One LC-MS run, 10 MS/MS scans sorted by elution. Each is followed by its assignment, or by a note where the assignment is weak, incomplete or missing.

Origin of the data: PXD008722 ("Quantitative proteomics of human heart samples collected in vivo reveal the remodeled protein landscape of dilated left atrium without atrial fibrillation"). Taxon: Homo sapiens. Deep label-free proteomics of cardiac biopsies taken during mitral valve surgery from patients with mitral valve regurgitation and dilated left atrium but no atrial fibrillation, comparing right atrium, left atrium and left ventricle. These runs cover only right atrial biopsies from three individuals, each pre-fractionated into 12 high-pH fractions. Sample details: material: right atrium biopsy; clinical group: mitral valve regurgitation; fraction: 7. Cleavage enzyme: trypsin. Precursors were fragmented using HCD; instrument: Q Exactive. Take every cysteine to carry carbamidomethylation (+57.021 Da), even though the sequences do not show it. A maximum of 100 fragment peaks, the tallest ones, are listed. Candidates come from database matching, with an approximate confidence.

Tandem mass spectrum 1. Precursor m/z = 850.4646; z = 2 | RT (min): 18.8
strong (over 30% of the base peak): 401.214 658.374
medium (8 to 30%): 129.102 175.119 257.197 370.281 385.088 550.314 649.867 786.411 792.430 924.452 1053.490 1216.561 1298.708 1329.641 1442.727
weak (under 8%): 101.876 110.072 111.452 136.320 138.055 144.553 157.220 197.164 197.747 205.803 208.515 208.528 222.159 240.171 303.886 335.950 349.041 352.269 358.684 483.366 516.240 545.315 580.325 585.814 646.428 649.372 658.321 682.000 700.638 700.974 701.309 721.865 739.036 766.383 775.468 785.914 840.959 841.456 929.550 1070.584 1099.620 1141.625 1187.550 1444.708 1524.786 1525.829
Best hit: KKILYEGTHLDPER via the M+1 peak (prob. 0.99)
Molecular formula: C76H123N21O23
Monoisotopic mass: 1697.9101 Da
Intensity explained: 56%
Backbone bonds with an ion: 10 of 13
Neutral mass: 1698.915 Da (M+1 peak)
Fragment annotation:
  110.072 immonium H
  175.119 y1
  240.171 b2-17
  257.197 b2
  352.269 b3-18
  370.281 b3
  401.214 y3
  483.366 b4
  516.240 y4
  646.428 b5
  721.865 y12^2+
  766.383 y6
  775.468 b6
  785.914 y13^2+
  786.411 y13^2+ 13C
  840.959 prec-18^2+
  841.456 prec-17^2+
  924.452 y8
  1053.490 y9
  1216.561 y10
  1298.708 b11
  1329.641 y11
  1442.727 y12

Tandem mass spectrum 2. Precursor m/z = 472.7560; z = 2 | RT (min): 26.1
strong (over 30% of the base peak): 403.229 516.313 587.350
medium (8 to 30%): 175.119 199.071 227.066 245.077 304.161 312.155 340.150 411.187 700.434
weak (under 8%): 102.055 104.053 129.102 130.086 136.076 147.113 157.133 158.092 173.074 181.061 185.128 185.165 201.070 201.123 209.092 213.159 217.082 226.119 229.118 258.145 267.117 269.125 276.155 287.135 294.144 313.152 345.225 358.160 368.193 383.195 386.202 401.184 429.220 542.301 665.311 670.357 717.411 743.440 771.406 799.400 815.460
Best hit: EN(+0.98)IAIVER (prob. 0.99)
Molecular formula: C40H69N11O15
Monoisotopic mass: 943.4975 Da
Precursor mass error: -0.0 ppm
Intensity explained: 78%
Backbone bonds with an ion: 7 of 7
Neutral mass: 943.497 Da
Fragment annotation:
  102.055 a1
  157.133 internal IA-28
  158.092 y1-17
  175.119 y1
  185.128 internal IA
  185.165 internal IV-28
  201.123 internal N(+0.98)I-28
  213.159 internal IV
  217.082 a2
  227.066 b2-18
  229.118 internal N(+0.98)I
  245.077 b2
  287.135 y2-17
  304.161 y2
  340.150 b3-18
  358.160 b3
  386.202 y3-17
  403.229 y3
  411.187 b4-18
  516.313 y4
  587.350 y5
  700.434 y6
  815.460 y7

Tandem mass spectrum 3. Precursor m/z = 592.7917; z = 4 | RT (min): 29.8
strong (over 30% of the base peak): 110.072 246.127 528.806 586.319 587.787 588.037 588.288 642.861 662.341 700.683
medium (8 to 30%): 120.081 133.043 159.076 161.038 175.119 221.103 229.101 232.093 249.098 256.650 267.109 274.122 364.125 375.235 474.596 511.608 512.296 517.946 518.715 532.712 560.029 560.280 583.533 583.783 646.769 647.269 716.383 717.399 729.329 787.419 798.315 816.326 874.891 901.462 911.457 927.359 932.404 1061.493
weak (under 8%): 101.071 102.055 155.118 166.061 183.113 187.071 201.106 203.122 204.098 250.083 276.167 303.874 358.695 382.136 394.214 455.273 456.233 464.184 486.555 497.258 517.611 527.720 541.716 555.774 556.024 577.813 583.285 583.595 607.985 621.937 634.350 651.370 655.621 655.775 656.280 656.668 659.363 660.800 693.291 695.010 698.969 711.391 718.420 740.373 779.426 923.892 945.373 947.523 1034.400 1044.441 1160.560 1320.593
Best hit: EHDYRDEHLDFIQSHLRR via the M+2 peak (prob. 0.99)
Molecular formula: C102H152N34O32
Monoisotopic mass: 2365.1312 Da
Intensity explained: 56%
Backbone bonds with an ion: 11 of 17
Neutral mass: 2367.138 Da (M+2 peak)
Fragment annotation:
  101.071 immonium Q
  102.055 a1
  110.072 immonium H
  120.081 immonium F
  175.119 y1
  249.098 b2-18
  267.109 b2
  364.125 b3-18
  382.136 b3
  455.273 y7^2+
  464.184 b7-18^2+
  474.596 y11^3+
  517.611 y12^3+
  517.946 y12^3+ 13C
  528.806 y8^2+
  532.712 b8-18^2+
  541.716 b8^2+
  560.029 y17^4+
  560.280 y17^4+ 13C
  586.319 y9^2+
  587.787 prec-18^4+
  588.037 prec-17^4+
  588.288 prec-17^4+ 13C
  607.985 y14^3+
  634.350 y10-17^2+
  642.861 y10^2+
  646.769 b10-18^2+
  647.269 b10-18^2+ 13C
  651.370 y5-17
  655.775 b10^2+
  656.280 b10^2+ 13C
  662.341 y15^3+
  700.683 y16^3+
  711.391 y11^2+
  779.426 y6-17
  798.315 b6-18
  816.326 b6
  927.359 b7-18
  945.373 b7

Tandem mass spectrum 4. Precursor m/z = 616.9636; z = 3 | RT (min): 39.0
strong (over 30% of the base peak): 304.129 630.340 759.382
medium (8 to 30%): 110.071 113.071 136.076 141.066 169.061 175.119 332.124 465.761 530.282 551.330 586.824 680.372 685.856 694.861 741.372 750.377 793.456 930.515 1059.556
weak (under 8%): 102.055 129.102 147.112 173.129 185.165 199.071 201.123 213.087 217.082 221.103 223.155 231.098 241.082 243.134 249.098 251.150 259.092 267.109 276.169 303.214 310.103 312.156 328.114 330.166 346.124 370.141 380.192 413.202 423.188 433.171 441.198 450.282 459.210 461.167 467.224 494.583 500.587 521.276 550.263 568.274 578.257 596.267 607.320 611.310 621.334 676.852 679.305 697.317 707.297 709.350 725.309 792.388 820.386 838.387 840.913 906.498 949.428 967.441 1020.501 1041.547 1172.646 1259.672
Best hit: N(-17.03)AYEESLEHLETFKR (prob. 0.75)
Neutral mass: 1847.869 Da
Fragment annotation:
  102.055 immonium E
  110.071 immonium H
  136.076 immonium Y
  141.066 a2
  169.061 b2
  173.129 internal SL-28
  175.119 y1
  199.071 internal ES-18
  201.123 internal SL
  213.087 internal ET-18
  217.082 internal ES
  223.155 internal HL-28
  231.098 internal ET
  241.082 internal EE-18
  243.134 internal LE
  249.098 internal EH-18
  251.150 internal HL
  259.092 internal EE
  267.109 internal EH
  276.169 y4^2+
  303.214 y2
  304.129 a3
  312.156 internal ESL-18
  328.114 internal EES-18
  330.166 internal ESL
  332.124 b3
  346.124 internal EES
  380.192 internal LEH
  433.171 a4
  450.282 y3
  459.210 internal EESL
  461.167 b4
  465.761 y7^2+
  467.224 internal SLEH
  521.276 y8-18^2+
  530.282 y8^2+
  551.330 y4
  586.824 y9^2+
  621.334 y10-18^2+
  630.340 y10^2+
  680.372 y5
  685.856 y11-18^2+
  694.861 y11^2+
  750.377 y12-18^2+
  759.382 y12^2+
  793.456 y6
  840.913 y13^2+
  930.515 y7
  1041.547 y8-18
  1059.556 y8
  1172.646 y9
  1259.672 y10

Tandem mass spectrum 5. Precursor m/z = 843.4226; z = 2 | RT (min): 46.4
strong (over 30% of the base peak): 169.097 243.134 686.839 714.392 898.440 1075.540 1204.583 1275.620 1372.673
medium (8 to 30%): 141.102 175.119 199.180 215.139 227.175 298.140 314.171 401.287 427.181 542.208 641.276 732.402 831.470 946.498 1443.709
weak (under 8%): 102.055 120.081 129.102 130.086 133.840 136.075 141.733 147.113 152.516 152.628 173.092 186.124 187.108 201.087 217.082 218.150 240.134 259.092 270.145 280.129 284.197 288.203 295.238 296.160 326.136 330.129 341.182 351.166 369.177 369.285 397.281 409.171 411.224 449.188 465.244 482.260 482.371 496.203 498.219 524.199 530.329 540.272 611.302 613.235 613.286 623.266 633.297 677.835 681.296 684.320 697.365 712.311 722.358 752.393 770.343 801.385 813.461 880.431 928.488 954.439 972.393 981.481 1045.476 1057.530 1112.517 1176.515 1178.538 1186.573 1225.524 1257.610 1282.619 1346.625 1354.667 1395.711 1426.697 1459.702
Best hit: LEAPAEEDVW(+15.99)EILR (prob. 0.90)
Molecular formula: C75H116N18O26
Monoisotopic mass: 1684.8308 Da
Precursor mass error: -0.1 ppm
Intensity explained: 81%
Backbone bonds with an ion: 12 of 13
Neutral mass: 1684.831 Da
Fragment annotation:
  102.055 immonium E
  141.102 internal AP-28
  169.097 internal AP
  173.092 internal EA-28
  175.119 y1
  199.180 internal IL-28
  201.087 internal EA
  215.139 a2
  227.175 internal IL
  240.134 internal APA
  243.134 b2
  259.092 internal EE
  280.129 internal EAP-18
  288.203 y2
  296.160 b3-18
  298.140 internal EAP
  314.171 b3
  330.129 internal AEE
  369.177 internal EAPA
  401.287 y3
  411.224 b4
  427.181 internal PAEE
  465.244 y7-17^2+
  482.260 b5
  530.329 y4
  542.208 internal PAEED
  611.302 b6
  641.276 internal PAEEDV
  677.835 y11-18^2+
  686.839 y11^2+
  714.392 y5-18
  722.358 y12^2+
  732.402 y5
  813.461 y6-18
  831.470 y6
  928.488 y7-18
  946.498 y7
  954.439 b9
  1057.530 y8-18
  1075.540 y8
  1186.573 y9-18
  1204.583 y9
  1257.610 y10-18
  1275.620 y10
  1354.667 y11-18
  1372.673 y11
  1443.709 y12

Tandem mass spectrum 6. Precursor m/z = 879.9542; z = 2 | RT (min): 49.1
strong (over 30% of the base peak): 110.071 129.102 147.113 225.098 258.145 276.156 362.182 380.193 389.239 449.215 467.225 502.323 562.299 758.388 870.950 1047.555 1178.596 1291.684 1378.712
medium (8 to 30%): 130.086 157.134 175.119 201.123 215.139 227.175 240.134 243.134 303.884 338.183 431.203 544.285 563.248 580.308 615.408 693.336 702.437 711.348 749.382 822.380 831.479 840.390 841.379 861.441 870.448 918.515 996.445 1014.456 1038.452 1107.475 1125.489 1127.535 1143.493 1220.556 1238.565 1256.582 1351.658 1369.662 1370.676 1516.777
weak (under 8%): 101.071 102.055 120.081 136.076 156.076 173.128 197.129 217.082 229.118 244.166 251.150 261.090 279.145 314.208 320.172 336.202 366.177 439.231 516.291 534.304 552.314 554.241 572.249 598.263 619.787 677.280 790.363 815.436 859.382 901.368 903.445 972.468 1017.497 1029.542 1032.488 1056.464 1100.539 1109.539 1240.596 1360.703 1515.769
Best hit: EIHSLMESESLLLEK via the M+1 peak (prob. 0.99)
Molecular formula: C76H128N18O27S
Monoisotopic mass: 1756.8917 Da
Intensity explained: 85%
Backbone bonds with an ion: 13 of 14
Neutral mass: 1757.894 Da (M+1 peak)
Fragment annotation:
  102.055 a1
  110.071 immonium H
  129.102 y1-18
  130.086 y1-17
  147.113 y1
  173.128 internal SL-28
  201.123 internal SL
  215.139 a2
  217.082 internal ES
  225.098 internal HS
  227.175 internal LL
  243.134 b2
  251.150 internal IH
  258.145 y2-18
  261.090 internal ME
  276.156 y2
  314.208 internal SLL
  320.172 internal IHS-18
  338.183 internal IHS
  362.182 b3-18
  380.193 b3
  389.239 y3
  439.231 a4
  449.215 b4-18
  467.225 b4
  502.323 y4
  552.314 a5
  562.299 b5-18
  563.248 b10-18^2+
  572.249 b10^2+
  580.308 b5
  615.408 y5
  619.787 b11-18^2+
  693.336 b6-18
  702.437 y6
  711.348 b6
  749.382 y13-18^2+
  758.388 y13^2+
  822.380 b7-18
  831.479 y7
  840.390 b7
  870.448 prec-18^2+
  870.950 prec-18^2+ 13C
  918.515 y8
  1029.542 y9-18
  1038.452 b9-18
  1047.555 y9
  1056.464 b9
  1125.489 b10-18
  1143.493 b10
  1178.596 y10
  1238.565 b11-18
  1256.582 b11
  1291.684 y11
  1351.658 b12-18
  1360.703 y12-18
  1369.662 b12
  1370.676 b12 13C
  1378.712 y12
  1515.769 y13
  1516.777 y13 13C

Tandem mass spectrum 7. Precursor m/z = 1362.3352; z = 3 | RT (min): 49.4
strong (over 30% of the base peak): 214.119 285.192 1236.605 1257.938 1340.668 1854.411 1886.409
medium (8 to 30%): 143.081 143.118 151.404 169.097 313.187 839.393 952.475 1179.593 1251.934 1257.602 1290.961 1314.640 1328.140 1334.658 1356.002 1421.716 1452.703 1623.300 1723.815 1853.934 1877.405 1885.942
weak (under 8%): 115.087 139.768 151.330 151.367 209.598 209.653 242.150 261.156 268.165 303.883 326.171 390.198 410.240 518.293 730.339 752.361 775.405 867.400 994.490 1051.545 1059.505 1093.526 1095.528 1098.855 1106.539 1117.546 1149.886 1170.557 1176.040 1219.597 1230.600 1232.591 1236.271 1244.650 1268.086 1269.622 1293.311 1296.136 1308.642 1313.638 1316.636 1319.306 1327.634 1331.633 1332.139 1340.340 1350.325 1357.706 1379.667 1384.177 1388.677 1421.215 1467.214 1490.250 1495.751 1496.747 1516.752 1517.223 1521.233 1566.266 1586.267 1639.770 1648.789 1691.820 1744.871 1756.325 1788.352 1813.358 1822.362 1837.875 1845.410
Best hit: AAAVPVEFQEHHLSEVQNMASEEKLEQVLSSM(+15.99)KENK via the M+2 peak (prob. 0.55); or AAAVPVEFQEHHLSEVQN(+0.98)MASEEKLEQVLSSM(+15.99)KENK via the M+1 peak (prob. 0.35); or AAAVPVEFQEHHLSEVQ(+0.98)NMASEEKLEQVLSSM(+15.99)KENK via the M+1 peak (prob. 0.05)
The 1 Da shift has two readings: isotope or deamidation.
Neutral mass: 4083.984 Da (M+2 peak)
Fragment annotation, taking the likeliest candidate:
  115.087 a2
  143.081 b2
  214.119 b3
  242.150 internal AAV
  261.156 y2
  268.165 internal AVP
  285.192 a4
  313.187 b4
  326.171 internal PVE
  390.198 y3
  410.240 b5
  518.293 y4
  730.339 internal PVEFQE
  752.361 y6
  839.393 y7
  952.475 y8
  1051.545 y9
  1059.505 b19^2+
  1219.597 y21^2+
  1244.650 y11-64
  1308.642 y11
  1316.636 b12
  1327.634 y23^2+
  1328.140 y23^2+ 13C
  1331.633 b24^2+
  1332.139 b24^2+ 13C
  1379.667 b25-17^2+
  1384.177 y24^2+
  1452.703 b26^2+
  1516.752 b14
  1521.233 y26^2+
  1566.266 b28^2+
  1744.871 b16
  1877.405 y32-17^2+

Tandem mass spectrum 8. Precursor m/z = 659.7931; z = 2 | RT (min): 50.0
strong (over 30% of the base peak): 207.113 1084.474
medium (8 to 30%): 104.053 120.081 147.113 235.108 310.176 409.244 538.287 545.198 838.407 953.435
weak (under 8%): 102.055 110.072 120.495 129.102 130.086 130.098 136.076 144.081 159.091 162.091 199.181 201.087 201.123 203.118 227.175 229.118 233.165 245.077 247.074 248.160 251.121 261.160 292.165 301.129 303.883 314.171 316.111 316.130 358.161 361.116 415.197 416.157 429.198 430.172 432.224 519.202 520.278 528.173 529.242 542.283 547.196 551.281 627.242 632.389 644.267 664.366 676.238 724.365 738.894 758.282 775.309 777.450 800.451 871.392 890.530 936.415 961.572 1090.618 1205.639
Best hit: SFMN(+0.98)NWEVYK (prob. 0.98)
Molecular formula: C61H83N13O18S
Monoisotopic mass: 1317.5700 Da
Precursor mass error: +1.3 ppm
Intensity explained: 76%
Backbone bonds with an ion: 8 of 9
Neutral mass: 1317.572 Da
Fragment annotation:
  102.055 immonium E
  104.053 immonium M
  120.081 immonium F
  129.102 y1-18
  130.086 y1-17
  136.076 immonium Y
  147.113 y1
  159.091 immonium W
  201.123 internal EV-28
  207.113 a2
  229.118 internal EV
  235.108 b2
  247.074 internal MN(+0.98)
  292.165 y2-18
  301.129 internal NW
  310.176 y2
  316.130 internal WE
  361.116 internal MN(+0.98)N
  409.244 y3
  415.197 internal WEV
  416.157 internal N(+0.98)NW
  430.172 internal NWE
  520.278 y4-18
  529.242 internal NWEV
  538.287 y4
  545.198 internal N(+0.98)NWE
  547.196 internal MN(+0.98)NW
  724.365 y5
  838.407 y6
  936.415 y7-17
  953.435 y7
  1084.474 y8

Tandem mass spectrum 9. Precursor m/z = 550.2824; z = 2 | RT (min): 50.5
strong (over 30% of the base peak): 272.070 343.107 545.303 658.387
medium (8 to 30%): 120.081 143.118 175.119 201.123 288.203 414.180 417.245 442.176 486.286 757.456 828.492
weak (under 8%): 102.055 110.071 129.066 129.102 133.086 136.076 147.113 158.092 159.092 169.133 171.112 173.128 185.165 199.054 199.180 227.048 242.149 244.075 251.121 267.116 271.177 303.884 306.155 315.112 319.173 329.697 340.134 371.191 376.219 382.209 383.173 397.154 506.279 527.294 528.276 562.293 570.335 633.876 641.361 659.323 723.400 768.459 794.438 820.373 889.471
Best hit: CQ(-17.03)AVIQELR (prob. 0.90)
Molecular formula: C46H78N14O15S
Monoisotopic mass: 1098.5492 Da
Precursor mass error: +1.0 ppm
Intensity explained: 78%
Backbone bonds with an ion: 7 of 8
Neutral mass: 1098.550 Da
Fragment annotation:
  102.055 immonium E
  143.118 internal AV-28
  158.092 y1-17
  171.112 internal AV
  175.119 y1
  242.149 internal IQ
  244.075 a2
  271.177 y2-17
  272.070 b2
  288.203 y2
  315.112 a3
  329.697 y5^2+
  343.107 b3
  371.191 internal IQE
  414.180 a4
  417.245 y3
  442.176 b4
  527.294 y4-18
  528.276 y4-17
  545.303 y4
  641.361 y5-17
  658.387 y5
  757.456 y6
  828.492 y7

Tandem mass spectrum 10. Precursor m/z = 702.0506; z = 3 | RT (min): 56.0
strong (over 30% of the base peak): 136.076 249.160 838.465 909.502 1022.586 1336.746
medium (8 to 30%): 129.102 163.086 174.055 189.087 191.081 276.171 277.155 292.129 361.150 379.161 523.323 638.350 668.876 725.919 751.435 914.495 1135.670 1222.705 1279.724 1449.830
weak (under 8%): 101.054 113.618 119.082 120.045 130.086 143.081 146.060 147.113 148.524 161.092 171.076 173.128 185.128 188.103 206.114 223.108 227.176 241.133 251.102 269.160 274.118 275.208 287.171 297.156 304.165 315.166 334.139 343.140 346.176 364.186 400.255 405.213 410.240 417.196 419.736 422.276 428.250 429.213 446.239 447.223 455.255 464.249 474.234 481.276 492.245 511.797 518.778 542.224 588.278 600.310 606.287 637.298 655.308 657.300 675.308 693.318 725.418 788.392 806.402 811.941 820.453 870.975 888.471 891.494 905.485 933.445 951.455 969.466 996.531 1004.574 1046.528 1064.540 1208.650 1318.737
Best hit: LYSTW(+3.99)IGGSILASLDTFKK (prob. 0.90)
Molecular formula: C98H154N22O29
Monoisotopic mass: 2103.1252 Da
Precursor mass error: +2.3 ppm
Intensity explained: 84%
Backbone bonds with an ion: 17 of 18
Neutral mass: 2103.130 Da
Fragment annotation:
  129.102 y1-18
  130.086 y1-17
  136.076 immonium Y
  147.113 y1
  161.092 internal ST-28
  171.076 internal ST-18
  185.128 internal LA
  189.087 internal ST
  223.108 internal YS-28
  227.176 internal IL
  249.160 a2
  251.102 internal YS
  274.118 internal TW(+3.99)-18
  275.208 y2
  276.171 internal FK
  277.155 b2
  292.129 internal TW(+3.99)
  304.165 internal W(+3.99)I
  315.166 internal IGGS
  346.176 b3-18
  361.150 internal STW(+3.99)-18
  364.186 b3
  379.161 internal STW(+3.99)
  405.213 internal TW(+3.99)I
  417.196 internal SLDT
  419.736 y7^2+
  422.276 y3
  447.223 b4-18
  455.255 y8^2+
  492.245 internal STW(+3.99)I
  511.797 y9^2+
  523.323 y4
  542.224 internal YSTW(+3.99)
  637.298 b5-18
  638.350 y5
  655.308 b5
  668.876 y13^2+
  725.418 y14^2+
  725.919 y14^2+ 13C
  751.435 y6
  811.941 y15-17^2+
  820.453 y15^2+
  838.465 y7
  870.975 y16^2+
  891.494 y8-18
  905.485 y17-18^2+
  909.502 y8
  914.495 y17^2+
  951.455 b9-18
  969.466 b9
  1004.574 y9-18
  1022.586 y9
  1064.540 b10-18
  1135.670 y10
  1222.705 y11
  1279.724 y12
  1318.737 y13-18
  1336.746 y13
  1449.830 y14